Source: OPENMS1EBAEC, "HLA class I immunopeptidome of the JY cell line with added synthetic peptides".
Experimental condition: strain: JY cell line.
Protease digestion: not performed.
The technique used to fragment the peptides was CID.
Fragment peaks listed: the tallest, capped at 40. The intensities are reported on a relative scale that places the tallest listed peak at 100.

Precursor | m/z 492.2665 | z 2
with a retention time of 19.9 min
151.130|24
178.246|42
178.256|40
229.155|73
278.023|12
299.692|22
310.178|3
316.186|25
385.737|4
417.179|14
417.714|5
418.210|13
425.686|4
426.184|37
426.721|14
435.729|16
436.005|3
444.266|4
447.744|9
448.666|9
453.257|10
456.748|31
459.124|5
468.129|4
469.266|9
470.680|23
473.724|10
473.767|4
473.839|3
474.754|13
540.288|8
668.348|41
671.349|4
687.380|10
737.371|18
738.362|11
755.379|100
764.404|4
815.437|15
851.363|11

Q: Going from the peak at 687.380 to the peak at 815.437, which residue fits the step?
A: The gap is 128.057, which matches glutamine (Q), residue mass 128.059.

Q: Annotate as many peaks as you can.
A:
- y2, 229.155
- y3, 316.186
- y6, 687.380
- y7, 815.437
- y8²⁺, 456.748
- b4, 453.257
- b5, 540.288
- b6, 668.348
- b7, 755.379
- b8²⁺, 426.721
- y8-H2O²⁺, 447.744
- b7-H2O, 737.371
- b8-H2O²⁺, 417.714
- b8-NH3²⁺, 418.210

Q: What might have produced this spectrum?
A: APQRSQSPL - 99%

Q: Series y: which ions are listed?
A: y2, y3, y6, y7 and y8.

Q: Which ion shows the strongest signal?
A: m/z 755.379: b7, the first 7 residues (APQRSQS), charge 1+.